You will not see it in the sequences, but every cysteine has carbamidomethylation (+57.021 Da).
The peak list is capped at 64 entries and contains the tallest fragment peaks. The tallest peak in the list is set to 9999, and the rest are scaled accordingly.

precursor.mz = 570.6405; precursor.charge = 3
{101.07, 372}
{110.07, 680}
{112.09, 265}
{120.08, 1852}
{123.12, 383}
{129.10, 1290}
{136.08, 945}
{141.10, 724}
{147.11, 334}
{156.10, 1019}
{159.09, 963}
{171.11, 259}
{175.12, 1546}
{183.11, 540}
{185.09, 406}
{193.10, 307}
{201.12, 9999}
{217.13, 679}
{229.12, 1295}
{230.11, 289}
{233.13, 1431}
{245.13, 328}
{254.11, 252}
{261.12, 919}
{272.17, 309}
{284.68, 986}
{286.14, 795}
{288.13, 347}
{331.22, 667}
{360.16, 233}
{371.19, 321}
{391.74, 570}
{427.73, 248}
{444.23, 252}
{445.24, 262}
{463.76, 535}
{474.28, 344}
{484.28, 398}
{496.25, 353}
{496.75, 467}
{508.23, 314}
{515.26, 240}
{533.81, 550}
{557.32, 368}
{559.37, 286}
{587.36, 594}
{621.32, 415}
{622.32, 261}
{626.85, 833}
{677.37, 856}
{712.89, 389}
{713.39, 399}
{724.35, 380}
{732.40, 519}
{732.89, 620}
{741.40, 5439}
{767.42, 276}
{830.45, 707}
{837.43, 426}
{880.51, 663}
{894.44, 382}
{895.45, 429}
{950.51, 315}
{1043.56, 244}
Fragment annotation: nothing assigned
Rank 1: unidentified

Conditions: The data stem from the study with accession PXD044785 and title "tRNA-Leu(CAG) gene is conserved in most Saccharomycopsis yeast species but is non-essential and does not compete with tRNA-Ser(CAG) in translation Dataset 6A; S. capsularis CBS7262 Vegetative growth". Species sampled: Saccharomycopsis capsularis. Sample details: strain: CBS7262; material: cells; time: vegetative growth, 3 days; medium: YPD agar. Protease used: trypsin. Acquired on Q Exactive with HCD.